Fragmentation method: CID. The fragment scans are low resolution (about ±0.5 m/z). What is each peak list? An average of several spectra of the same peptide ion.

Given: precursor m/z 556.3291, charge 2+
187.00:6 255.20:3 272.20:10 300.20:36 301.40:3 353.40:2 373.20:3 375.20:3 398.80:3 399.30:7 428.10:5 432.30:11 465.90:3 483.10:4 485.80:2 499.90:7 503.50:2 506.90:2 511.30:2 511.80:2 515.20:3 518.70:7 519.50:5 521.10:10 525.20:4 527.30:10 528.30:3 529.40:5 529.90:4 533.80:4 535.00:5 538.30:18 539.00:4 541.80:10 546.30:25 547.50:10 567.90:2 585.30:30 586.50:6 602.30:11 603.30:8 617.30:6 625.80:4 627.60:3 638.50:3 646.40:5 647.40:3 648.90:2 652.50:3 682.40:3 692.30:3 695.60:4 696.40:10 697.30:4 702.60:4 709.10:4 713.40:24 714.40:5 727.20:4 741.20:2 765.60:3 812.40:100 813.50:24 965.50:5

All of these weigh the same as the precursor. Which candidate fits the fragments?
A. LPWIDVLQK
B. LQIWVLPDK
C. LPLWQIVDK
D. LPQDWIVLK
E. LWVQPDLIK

Best fit: E
A count of matched b and y ions gives 5 for A, 3 for B, 5 for C, 2 for D and 9 for E.

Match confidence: 99%
Labelled peaks: 812.40 -> y7, 300.20 -> b2, 585.30 -> y5, 813.50 -> y7 iso1, 713.40 -> y6, 527.30 -> b4, 272.20 -> a2, 696.40 -> y6-NH3, 399.30 -> b3, 965.50 -> b8, 714.40 -> y6 iso1, 697.30 -> y6-NH3 iso1, 528.30 -> b4 iso1, 373.20 -> y3